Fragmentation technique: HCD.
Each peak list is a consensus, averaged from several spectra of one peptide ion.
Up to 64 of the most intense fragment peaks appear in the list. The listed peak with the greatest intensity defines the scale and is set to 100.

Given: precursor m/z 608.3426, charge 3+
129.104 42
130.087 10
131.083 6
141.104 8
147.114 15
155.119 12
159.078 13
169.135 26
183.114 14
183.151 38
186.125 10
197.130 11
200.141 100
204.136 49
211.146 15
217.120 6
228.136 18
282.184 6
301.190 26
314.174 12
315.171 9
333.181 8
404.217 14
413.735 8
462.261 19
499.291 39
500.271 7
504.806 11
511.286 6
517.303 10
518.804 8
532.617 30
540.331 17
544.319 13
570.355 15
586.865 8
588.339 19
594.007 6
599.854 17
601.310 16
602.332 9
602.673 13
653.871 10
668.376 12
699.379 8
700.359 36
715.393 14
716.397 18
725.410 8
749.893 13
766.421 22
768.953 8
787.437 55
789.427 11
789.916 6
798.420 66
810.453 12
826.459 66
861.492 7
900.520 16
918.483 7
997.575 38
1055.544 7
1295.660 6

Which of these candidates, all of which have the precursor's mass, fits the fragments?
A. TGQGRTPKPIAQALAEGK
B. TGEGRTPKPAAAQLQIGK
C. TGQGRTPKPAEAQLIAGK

A fits best. Count the b and y ions that match: 21 for A, 5 for B and 14 for C.

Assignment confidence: 0.99
Assignments: 147.114 y1, 204.136 y2, 333.181 y3, 404.217 y4, 517.303 y5, 588.339 y6, 716.397 y7, 787.437 y8, 900.520 y9, 997.575 y10, 499.291 y10++, 768.953 y15++, 861.492 y17++, 159.078 b2, 601.310 b6, 826.459 b8, 413.735 b8++, 462.261 b9++, 518.804 b10++, 653.871 b13++, 810.453 b16++, 129.104 y1-H2O, 130.087 y1-NH3, 186.125 y2-H2O, 315.171 y3-H2O, 699.379 y7-NH3, 131.083 a2, 602.673 p-NH3+++, 183.151 internal PI-CO, 211.146 internal PI, 282.184 internal PIA, 314.174 internal LAE